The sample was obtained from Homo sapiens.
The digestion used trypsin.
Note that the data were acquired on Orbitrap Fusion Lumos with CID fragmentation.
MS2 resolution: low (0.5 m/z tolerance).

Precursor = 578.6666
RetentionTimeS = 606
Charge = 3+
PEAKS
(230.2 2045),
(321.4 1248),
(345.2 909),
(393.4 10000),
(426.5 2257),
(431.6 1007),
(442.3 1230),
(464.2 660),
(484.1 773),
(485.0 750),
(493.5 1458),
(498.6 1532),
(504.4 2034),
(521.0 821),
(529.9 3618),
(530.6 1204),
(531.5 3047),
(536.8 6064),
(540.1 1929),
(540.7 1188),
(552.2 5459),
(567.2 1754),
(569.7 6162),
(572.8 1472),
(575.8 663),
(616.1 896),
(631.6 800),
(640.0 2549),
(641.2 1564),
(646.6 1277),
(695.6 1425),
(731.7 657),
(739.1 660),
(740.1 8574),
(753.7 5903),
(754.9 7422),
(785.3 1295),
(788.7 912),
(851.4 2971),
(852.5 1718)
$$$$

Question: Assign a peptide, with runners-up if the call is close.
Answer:
- (+229.16)-DK(+229.16)T(+79.97)PLHQK(+229.16)	confident

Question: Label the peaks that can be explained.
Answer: 321.4 y3^2 | 345.2 b1 | 393.4 b3-H3PO4^2 | 426.5 y5^2 | 464.2 y7^3 | 498.6 b5-H3PO4^2 | 504.4 y2 | 567.2 b6-H3PO4^2 | 572.8 precursor-H2O^3 | 616.1 b6^2 | 646.6 y7-H3PO4^2 | 695.6 y7^2 | 851.4 y5 | 852.5 y5 iso1

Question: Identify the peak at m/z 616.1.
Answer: m/z 616.1 corresponds to b6^2, i.e. the first 6 residues (DKTPLH), charge 2+.

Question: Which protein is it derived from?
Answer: Myb-related protein B (MYBL2, P10244), residues 492 to 499.